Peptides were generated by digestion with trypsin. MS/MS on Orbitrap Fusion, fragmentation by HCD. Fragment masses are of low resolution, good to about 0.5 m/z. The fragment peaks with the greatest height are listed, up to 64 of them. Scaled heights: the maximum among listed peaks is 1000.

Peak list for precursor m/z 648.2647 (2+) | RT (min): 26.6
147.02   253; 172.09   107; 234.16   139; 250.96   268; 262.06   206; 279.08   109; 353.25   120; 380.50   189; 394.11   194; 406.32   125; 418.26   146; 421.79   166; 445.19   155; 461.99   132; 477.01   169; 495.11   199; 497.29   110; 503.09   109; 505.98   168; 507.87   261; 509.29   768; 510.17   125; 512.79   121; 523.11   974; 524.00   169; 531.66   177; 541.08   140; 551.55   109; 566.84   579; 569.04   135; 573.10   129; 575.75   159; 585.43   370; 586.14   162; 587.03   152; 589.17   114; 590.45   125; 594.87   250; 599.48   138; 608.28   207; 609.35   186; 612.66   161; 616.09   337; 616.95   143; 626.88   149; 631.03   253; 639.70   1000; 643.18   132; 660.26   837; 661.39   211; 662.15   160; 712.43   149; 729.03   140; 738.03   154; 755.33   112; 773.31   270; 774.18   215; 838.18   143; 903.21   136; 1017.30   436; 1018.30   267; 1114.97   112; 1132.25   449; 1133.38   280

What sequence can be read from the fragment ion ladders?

For precursor m/z 648.2647 and charge 2+: neutral mass 1294.515 Da.

y series (read from the C-terminus; start 19.018, water plus a proton):
y1 147.02: +128.00 = K/Q
y2 262.06: +115.04 = D
y(n) 660.26: +398.20 = a gap of unknown composition
y(n) 773.31: +113.05 = L/I
y(n) 1017.30: +243.99 = possibly D + E, or F + P, or L/I + M, or M(+15.99) + P (order not shown)
y(n) 1132.25: +114.95 = D
Difference between MH+ and the last y ion: 163.27 = Y

b series (read from the N-terminus; start 1.007, a proton):
b2 279.08: +278.07 = possibly D + Y, or F + M, or M + M(+15.99) (order not shown)
b3 394.11: +115.03 = D

b 394.11 plus y 773.31 differs from the neutral mass plus two protons by 129.11 = E

From these steps alone: YDDEL[gap 398.20]D(K/Q). Any L could be I.

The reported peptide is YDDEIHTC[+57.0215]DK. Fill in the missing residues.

HTC[+57.0215] weighs 398.137, for the gap of 398.20.
The peptide's calculated mass is 1294.514 Da.

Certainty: 0.99
Assigned peaks: y4 or b4 (523.11); y5 (660.26); y8(2+) (509.29); y9(2+) (566.84); y9 (1132.25); y8 (1017.30); y9 13C (1133.38); y6 (773.31); a2 (250.96); y8 13C (1018.30); y1 (147.02); y5 13C (661.39); y2 (262.06); a4 (495.11); b3 (394.11); y5-17 (643.18); y6-18 or b6-18 (755.33); b2 (279.08)